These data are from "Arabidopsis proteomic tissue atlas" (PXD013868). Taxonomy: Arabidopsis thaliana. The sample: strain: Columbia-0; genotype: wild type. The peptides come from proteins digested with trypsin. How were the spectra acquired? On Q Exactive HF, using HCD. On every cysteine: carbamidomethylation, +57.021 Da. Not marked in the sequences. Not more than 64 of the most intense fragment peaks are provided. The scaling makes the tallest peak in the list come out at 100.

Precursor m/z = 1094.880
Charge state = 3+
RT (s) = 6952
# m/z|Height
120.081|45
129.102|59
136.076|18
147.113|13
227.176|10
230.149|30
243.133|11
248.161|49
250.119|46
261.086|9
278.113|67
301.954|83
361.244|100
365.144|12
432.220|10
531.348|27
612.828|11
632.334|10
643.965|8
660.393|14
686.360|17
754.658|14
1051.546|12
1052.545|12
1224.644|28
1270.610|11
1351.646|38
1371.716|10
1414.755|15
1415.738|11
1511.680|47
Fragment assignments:
- 147.113: y1+ +K
- 248.161: y2+ +T
- 361.244: y3+ +I
- 531.348: y5+ +GI
- 660.393: y6+ +E
- 1051.546: y9+ +NSW(kyn)
- 1351.646: y12+ +GQD
- 1511.680: y13+ +C
- 227.176: b2+ +IL
- 1224.644: b11+
- 612.828: b11++
- 1371.716: b12+ +F
- 686.360: b12++
- 129.102: y1-H2O+
- 230.149: y2-H2O+
- 243.133: internal-EL
- 250.119: internal-SW(kyn)-CO
- 278.113: internal-SW(kyn)
- 120.081: imm F
- 1052.545: y9+ 13C
First choice: ILTKPDQELADFITSVCGQDNSW(kyn)EGIITK
Posterior probability: 35%
Other possibilities: none of these, probability 65%
Neutral mass: 3281.618 Da